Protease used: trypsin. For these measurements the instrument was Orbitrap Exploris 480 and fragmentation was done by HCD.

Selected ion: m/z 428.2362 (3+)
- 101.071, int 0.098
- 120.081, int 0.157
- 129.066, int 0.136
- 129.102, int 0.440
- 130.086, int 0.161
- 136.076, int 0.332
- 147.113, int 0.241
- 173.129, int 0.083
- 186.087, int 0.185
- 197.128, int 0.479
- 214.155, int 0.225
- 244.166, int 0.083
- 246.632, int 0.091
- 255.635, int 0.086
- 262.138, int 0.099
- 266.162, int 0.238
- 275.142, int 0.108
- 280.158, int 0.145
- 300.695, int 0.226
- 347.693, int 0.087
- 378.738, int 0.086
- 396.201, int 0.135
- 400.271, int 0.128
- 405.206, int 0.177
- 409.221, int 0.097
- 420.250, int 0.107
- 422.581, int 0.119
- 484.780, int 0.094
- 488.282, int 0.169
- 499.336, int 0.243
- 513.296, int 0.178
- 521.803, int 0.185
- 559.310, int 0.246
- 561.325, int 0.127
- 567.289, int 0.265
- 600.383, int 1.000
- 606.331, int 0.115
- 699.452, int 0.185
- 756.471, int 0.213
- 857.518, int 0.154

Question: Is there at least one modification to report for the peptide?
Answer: No.

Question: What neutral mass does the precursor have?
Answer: It comes to 1281.687 Da, via (m/z − 1.00728) × 3.

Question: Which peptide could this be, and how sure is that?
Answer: APRPHYSVLDK (confidence 99%)

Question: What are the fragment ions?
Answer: y1-H2O = 129.10, immonium Y = 136.08, b5 = 559.31, y1 = 147.11, b7²⁺ = 405.21, y1-NH3 = 130.09, b5²⁺ = 280.16, b7-H2O²⁺ = 396.20, y5 = 561.33, y10²⁺ = 606.33, y2 = 262.14
Likely interfering peptide: QIGQTGVTVRPK, charge 3, m/z 428.59; its peaks: y2 = 244.17, y4 = 499.34, y5 = 600.38, y6 = 699.45, y7 = 756.47, y8 = 857.52